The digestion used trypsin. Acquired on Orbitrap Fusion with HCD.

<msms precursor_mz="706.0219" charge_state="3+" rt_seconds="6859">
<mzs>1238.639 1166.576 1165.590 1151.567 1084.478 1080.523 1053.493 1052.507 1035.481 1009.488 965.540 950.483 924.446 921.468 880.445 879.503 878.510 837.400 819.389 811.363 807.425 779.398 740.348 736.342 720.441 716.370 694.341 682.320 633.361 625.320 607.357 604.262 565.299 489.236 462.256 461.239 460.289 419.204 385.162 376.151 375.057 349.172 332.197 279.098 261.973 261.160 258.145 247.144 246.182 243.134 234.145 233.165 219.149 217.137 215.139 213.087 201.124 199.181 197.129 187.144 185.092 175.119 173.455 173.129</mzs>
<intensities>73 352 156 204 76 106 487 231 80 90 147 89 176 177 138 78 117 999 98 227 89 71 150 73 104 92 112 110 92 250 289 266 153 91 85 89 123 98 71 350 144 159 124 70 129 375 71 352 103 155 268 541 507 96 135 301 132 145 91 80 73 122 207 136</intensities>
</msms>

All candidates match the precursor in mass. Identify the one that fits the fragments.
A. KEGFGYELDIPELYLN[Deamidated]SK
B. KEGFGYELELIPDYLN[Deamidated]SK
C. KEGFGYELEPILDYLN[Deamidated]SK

KEGFGYELELIPDYLN[Deamidated]SK, labeled B.

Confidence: 0.99
Peak labels: y2 at 234.15, b2 at 258.15, y3 at 349.17, int. PDY at 376.15, y7^2 at 419.20, y4 at 462.26, int. IPDY at 489.24, int. PDYLN[Deamidated] at 604.26, y5 at 625.32, b6 at 682.32, y6 at 740.35, b7 at 811.36, y7-18 at 819.39, y7 at 837.40, b8 at 924.45, y8 at 950.48, b9-18 at 1035.48, b9 at 1053.49, b10 at 1166.58